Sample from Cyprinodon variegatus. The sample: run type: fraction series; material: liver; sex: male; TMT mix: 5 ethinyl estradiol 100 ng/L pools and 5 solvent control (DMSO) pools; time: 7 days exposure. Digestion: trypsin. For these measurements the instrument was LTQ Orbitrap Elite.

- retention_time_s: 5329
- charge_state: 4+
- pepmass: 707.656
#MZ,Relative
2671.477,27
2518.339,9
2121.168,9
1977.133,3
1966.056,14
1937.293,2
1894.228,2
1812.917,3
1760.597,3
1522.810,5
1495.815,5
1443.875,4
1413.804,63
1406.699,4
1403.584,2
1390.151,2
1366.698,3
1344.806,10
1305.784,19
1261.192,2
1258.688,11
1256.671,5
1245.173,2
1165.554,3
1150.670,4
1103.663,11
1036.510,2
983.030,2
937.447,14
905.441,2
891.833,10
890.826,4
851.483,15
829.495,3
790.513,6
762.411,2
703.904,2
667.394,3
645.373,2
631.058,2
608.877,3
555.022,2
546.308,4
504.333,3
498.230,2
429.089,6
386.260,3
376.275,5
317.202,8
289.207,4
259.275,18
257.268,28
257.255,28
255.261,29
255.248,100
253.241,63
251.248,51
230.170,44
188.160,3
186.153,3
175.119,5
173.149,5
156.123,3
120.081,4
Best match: (tmt)-SAGTFEDVEK(tmt)PK(tmt)PSYQK(tmt) (probable)
PTMs: a TMT 6/10/11-plex tag on the N-terminus, a TMT 6/10/11-plex tag on K10, a TMT 6/10/11-plex tag on K12 and a TMT 6/10/11-plex tag on K17 | Source protein: Cortactin (A0A3Q2DF18) | Taxon: Cyprinodon variegatus | Measured neutral mass: 2826.595 Da
Peak identities: Imm-F at 120.081, whole tag at 230.170, a1 at 289.207, b1 at 317.202, y1 at 376.275, y2 at 504.333, b4 at 546.308, y8^3 at 555.022, y10^3 at 631.058, y3 at 667.394, y5 at 851.483, b7 at 937.447, b8 at 1036.510, b9 at 1165.554, y7 at 1305.784, b10 at 1522.810, b12 at 1977.133